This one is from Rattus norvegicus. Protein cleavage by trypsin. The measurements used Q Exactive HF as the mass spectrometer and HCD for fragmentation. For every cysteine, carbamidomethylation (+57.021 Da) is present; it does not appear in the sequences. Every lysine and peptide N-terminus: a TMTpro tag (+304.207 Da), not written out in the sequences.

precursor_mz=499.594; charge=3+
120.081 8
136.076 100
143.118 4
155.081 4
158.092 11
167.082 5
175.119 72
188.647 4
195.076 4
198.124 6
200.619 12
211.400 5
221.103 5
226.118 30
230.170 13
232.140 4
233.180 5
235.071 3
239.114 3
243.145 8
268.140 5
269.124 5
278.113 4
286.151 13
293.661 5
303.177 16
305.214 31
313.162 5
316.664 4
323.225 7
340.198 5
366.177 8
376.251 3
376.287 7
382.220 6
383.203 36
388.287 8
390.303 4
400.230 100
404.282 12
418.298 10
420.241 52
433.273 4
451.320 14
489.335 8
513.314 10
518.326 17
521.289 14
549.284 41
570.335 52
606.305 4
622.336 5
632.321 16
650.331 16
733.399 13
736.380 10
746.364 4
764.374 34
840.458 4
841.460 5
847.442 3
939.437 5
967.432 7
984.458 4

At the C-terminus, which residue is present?
Residue: arginine (R).

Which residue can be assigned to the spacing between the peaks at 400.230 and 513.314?
The gap is 113.084, which matches leucine or isoleucine (L/I), residue mass 113.084.

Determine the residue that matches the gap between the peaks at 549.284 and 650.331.
The residue mass of threonine (T) is 101.048, which matches the gap of 101.047.

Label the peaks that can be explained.
136.076 immonium Y, 158.092 y1-NH3, 175.119 y1, 198.124 int PQ-CO, 200.619 y3^2+, 226.118 int PQ, 278.113 int NY, 286.151 y2-NH3, 303.177 y2, 305.214 tag ion, 382.220 y3-H2O, 383.203 y3-NH3, 400.230 y3, 420.241 b1, 513.314 y4, 521.289 a2, 549.284 b2, 570.335 y5, 622.336 a3, 632.321 b3-H2O, 650.331 b3, 733.399 y6, 736.380 a4, 746.364 b4-H2O, 764.374 b4, 847.442 y7, 967.432 b6-NH3, 984.458 b6

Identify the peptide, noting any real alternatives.
* DETNYGIPQR	99%

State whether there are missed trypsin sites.
No site was missed.

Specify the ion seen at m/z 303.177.
At m/z 303.177 the ion is y2, which denotes the last 2 residues (QR), charge 1+.

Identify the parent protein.
Small ribosomal subunit protein RACK1 (Rack1, P63245), residues 48 to 57.